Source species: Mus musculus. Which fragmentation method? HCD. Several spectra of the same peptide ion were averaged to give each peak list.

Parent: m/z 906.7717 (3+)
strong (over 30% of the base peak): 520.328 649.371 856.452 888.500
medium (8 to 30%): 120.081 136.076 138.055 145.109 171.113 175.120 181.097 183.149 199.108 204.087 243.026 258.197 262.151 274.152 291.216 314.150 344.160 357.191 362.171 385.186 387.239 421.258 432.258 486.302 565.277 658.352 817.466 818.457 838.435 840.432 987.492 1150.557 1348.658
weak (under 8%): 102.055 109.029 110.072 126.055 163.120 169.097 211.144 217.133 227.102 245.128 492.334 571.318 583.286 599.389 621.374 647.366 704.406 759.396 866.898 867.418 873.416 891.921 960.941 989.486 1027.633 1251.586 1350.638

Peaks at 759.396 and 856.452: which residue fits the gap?
The two peaks differ by 97.056; this matches proline (P), residue mass 97.053.

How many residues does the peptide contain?
Peptide length = 23 residues.

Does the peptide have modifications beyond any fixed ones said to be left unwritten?
Yes, namely an iTRAQ 4-plex tag on the N-terminus and phosphorylation on S10.

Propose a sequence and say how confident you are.
1) [iTRAQ4plex]-LYVEPAAPFS[Phospho]APTYMPTPEAVSR (prob. 98%)

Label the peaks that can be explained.
| m/z | ion |
|---|---|
| 102.06 | E immonium |
| 120.08 | F immonium |
| 136.08 | Y immonium |
| 145.11 | tag ion |
| 169.10 | internal-PA |
| 171.11 | internal-AV |
| 175.12 | y1 |
| 181.10 | internal-PT-H2O |
| 199.11 | internal-PT |
| 227.10 | internal-EP |
| 245.13 | y2-NH3 |
| 258.20 | b1 |
| 262.15 | y2 |
| 344.16 | internal-PTY-H2O |
| 362.17 | internal-PTY |
| 421.26 | b2 |
| 432.26 | y4 |
| 492.33 | a3 |
| 520.33 | b3 |
| 621.37 | a4 |
| 649.37 | b4 |
| 658.35 | y6 |
| 759.40 | y7 |
| 817.47 | b6 |
| 818.46 | b6 13C |
| 838.44 | y8-H2O |
| 856.45 | y8 |
| 888.50 | b7 |
| 987.49 | y9 |
| 1150.56 | y10 |
| 1348.66 | y12 |

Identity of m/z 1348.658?
At m/z 1348.658: y12, corresponding to the last 12 residues (PTYMPTPEAVSR), charge 1+.